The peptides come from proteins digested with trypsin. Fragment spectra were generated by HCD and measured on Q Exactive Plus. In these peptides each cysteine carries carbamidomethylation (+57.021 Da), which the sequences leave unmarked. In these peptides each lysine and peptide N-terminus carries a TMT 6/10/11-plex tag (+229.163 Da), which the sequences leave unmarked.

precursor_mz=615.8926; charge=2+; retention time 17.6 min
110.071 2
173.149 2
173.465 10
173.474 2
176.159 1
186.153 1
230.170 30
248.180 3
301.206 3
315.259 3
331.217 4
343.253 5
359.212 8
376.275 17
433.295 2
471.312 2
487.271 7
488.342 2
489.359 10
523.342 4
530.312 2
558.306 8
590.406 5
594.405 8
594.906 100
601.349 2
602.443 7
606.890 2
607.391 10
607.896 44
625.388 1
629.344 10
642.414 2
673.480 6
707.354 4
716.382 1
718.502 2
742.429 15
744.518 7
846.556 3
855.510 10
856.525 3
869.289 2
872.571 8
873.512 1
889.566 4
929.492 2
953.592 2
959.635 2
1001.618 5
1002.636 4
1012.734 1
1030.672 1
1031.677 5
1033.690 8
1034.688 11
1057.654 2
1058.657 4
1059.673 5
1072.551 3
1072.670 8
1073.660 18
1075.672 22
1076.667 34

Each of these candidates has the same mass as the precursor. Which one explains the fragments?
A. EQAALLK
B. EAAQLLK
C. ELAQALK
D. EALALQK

Chosen: A (EQAALLK). How many b and y ions match? 12 for A, 8 for B, 6 for C and 4 for D.

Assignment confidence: 99%
Assignments:
y1+ +K 376.275
y2+ +L 489.359
y3+ +L 602.443
y4+ +A 673.480
y5+ +A 744.518
y6+ +Q 872.571
b1+ +E 359.212
b2+ +Q 487.271
b3+ +A 558.306
b4+ +A 629.344
b5+ +L 742.429
b6+ +L 855.510
a1+ 331.217
a3+ 530.312
a4+ 601.349
precursor-H2O++ 606.890
tag ion 230.170